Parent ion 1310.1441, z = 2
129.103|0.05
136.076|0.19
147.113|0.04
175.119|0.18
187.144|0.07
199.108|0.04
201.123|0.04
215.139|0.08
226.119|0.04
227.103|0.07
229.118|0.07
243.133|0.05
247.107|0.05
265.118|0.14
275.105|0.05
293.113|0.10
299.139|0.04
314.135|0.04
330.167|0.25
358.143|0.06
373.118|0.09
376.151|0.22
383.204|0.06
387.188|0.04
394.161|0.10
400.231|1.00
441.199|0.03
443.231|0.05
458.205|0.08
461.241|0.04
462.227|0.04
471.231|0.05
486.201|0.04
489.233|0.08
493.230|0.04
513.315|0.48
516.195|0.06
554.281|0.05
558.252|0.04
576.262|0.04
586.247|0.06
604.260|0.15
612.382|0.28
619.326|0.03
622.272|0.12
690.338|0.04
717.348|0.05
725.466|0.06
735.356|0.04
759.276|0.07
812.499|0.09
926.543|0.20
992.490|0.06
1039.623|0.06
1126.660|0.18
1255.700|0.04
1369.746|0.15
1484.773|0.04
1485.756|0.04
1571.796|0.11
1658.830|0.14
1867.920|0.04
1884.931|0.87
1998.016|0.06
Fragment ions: 136.076 is Imm-Y; 175.119 is y1; 187.144 is int. TL-CO; 199.108 is int. PE-CO; 201.123 is int. SI; 215.139 is int. TL; 226.119 is int. PQ; 227.103 is int. PE; 229.118 is int. LD; 265.118 is a2; 275.105 is b2-H2O; 293.113 is b2; 314.135 is int. PES; 330.167 is int. TLD; 376.151 is b3-H2O; 383.204 is y3-NH3; 394.161 is b3; 400.231 is y3; 489.233 is b4-H2O; 493.230 is int. YTLD; 513.315 is y4; 516.195 is int. PESSD; 604.260 is b5-H2O; 612.382 is y5; 622.272 is b5; 717.348 is b6-H2O; 725.466 is y6; 735.356 is b6; 812.499 is y7; 926.543 is y8; 1039.623 is y9; 1126.660 is y10; 1255.700 is y11; 1369.746 is y12; 1484.773 is y13; 1571.796 is y14; 1658.830 is y15; 1867.920 is y17-NH3; 1884.931 is y17; 1998.016 is y18
Possible identities:
  EYTLDLPESSDNESINSIVLPQR: 99%
Formula: C112H179N29O43
Monoisotopic mass: 2618.2712 Da
Mass error: +1.0 ppm
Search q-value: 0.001
Residues whose order the peaks leave open: E1-Y2, L4-D5, P7-E8, P21-Q22

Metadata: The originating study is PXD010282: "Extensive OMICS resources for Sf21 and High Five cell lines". Species listed for the study: Spodoptera frugiperda and Trichoplusia ni. Conditions of this sample: strain: Sf21; material: cells; extract: tryptic peptides, high pH reversed-phase prefractionated; method: MaxQuant Andromeda peak list, HCD FTMS. Digestion: trypsin. The peak lists were processed by MaxQuant, which moves fragments of known charge to their 1+ m/z.